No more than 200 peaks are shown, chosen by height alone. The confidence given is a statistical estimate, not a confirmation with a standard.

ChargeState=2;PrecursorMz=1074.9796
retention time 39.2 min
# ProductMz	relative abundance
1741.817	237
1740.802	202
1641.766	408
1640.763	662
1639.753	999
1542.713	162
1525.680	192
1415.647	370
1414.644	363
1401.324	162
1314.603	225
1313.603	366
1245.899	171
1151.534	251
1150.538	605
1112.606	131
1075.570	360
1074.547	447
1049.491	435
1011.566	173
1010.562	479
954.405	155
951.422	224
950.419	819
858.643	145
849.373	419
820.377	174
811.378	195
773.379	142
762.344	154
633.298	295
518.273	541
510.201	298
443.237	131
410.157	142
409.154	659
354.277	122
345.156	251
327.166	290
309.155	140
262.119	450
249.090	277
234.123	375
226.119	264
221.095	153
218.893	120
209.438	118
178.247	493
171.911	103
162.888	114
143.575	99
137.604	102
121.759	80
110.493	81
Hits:
#1 NFM[+15.9949]TPQTYTVTSEDGQWK 0.99
Molecular formula: C94H137N23O33S; Mass error: -1.1 ppm; Cleavages seen: 13 of 17; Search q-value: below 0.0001; Observed mass: 2147.945 Da; Residues the ladder does not order: N1-F2, G15-K18
Labelled peaks: 221.10 = M[+15.9949]T-CO internal | 226.12 = PQ internal | 234.12 = a2 | 249.09 = M[+15.9949]T internal | 262.12 = b2 | 309.16 = TPQ-H2O internal | 327.17 = TPQ internal | 345.16 = b3-CH4SO | 409.15 = b3 | 410.16 = b3 iso1 | 443.24 = y3-H2O | 510.20 = b4 | 518.27 = y4 | 633.30 = y5 | 762.34 = y6 | 811.38 = y14-H2O++ | 820.38 = y14++ | 849.37 = y7 | 950.42 = y8 | 951.42 = y8 iso1 | 1049.49 = y9 | 1150.54 = y10 | 1151.53 = y10 iso1 | 1313.60 = y11 | 1314.60 = y11 iso1 | 1414.64 = y12 | 1415.65 = y12 iso1 | 1525.68 = y13-NH3 | 1542.71 = y13 | 1639.75 = y14 | 1640.76 = y14 iso1 | 1641.77 = y14 iso2 | 1740.80 = y15 | 1741.82 = y15 iso1

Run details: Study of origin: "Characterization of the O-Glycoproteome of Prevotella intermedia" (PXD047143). The sample was obtained from Prevotella intermedia ATCC 25611 = DSM 20706. Conditions of this sample: strain: ATCC 25611. Peptides were generated by digestion with trypsin. Tandem mass spectra were obtained on Orbitrap Fusion Lumos.